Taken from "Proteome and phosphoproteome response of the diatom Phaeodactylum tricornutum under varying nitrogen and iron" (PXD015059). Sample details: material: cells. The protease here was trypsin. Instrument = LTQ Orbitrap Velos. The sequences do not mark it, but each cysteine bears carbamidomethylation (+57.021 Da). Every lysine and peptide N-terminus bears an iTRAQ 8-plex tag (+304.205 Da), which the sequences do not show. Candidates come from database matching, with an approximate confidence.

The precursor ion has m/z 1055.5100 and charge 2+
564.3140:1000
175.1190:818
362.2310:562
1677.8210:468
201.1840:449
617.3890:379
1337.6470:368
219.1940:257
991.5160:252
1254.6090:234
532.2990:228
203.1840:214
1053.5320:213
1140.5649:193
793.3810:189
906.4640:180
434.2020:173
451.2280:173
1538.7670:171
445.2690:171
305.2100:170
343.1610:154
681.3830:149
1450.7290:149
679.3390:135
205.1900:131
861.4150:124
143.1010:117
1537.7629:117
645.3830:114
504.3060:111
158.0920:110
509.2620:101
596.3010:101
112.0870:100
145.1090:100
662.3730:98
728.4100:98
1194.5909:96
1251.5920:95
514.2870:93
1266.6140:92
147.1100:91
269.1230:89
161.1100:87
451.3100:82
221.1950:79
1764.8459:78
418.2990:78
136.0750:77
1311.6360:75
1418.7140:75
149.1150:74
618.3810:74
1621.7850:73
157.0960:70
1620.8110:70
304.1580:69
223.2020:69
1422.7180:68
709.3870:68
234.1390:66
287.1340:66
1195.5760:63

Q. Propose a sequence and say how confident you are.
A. GM[+15.9949]SIM[+15.9949]NSFINDIFER
Confidence: near certain
Close rivals: n/a

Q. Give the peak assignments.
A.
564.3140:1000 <y4>
175.1190:818 <y1>
362.2310:562 <b1>
1677.8210:468 <?>
201.1840:449 <?>
617.3890:379 <?>
1337.6470:368 <y11-64>
219.1940:257 <?>
991.5160:252 <?>
1254.6090:234 <y10>
532.2990:228 <b3-64>
203.1840:214 <?>
1053.5320:213 <y8>
1140.5649:193 <y9>
793.3810:189 <y6>
906.4640:180 <y7>
434.2020:173 <y3-17>
451.2280:173 <y3>
1538.7670:171 <y13-64 isotope>
445.2690:171 <b2-64>
305.2100:170 <tag ion>
343.1610:154 <int(IND)>
681.3830:149 <?>
1450.7290:149 <y12-64>
679.3390:135 <y5>
205.1900:131 <?>
861.4150:124 <?>
143.1010:117 <?>
1537.7629:117 <y13-64>
645.3830:114 <b4-64>
504.3060:111 <?>
158.0920:110 <y1-17>
509.2620:101 <b2>
596.3010:101 <b3>
112.0870:100 <immonium R-17>
145.1090:100 <?>
662.3730:98 <?>
728.4100:98 <?>
1194.5909:96 <?>
1251.5920:95 <?>
514.2870:93 <?>
1266.6140:92 <?>
147.1100:91 <?>
269.1230:89 <?>
161.1100:87 <?>
451.3100:82 <?>
221.1950:79 <?>
1764.8459:78 <?>
418.2990:78 <?>
136.0750:77 <?>
1311.6360:75 <?>
1418.7140:75 <?>
149.1150:74 <?>
618.3810:74 <?>
1621.7850:73 <?>
157.0960:70 <?>
1620.8110:70 <?>
304.1580:69 <y2>
223.2020:69 <?>
1422.7180:68 <?>
709.3870:68 <b4>
234.1390:66 <?>
287.1340:66 <y2-17>
1195.5760:63 <?>

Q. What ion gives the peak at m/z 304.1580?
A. m/z 304.1580: y2, the last 2 residues (ER), charge 1+.

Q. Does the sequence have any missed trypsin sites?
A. Count: 0.

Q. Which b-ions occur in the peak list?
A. b1, b2, b3 and b4.

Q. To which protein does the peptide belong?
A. Histone H2B (PTTT1_LOCUS53514, A0A8J9X8R4), residues 50 to 64.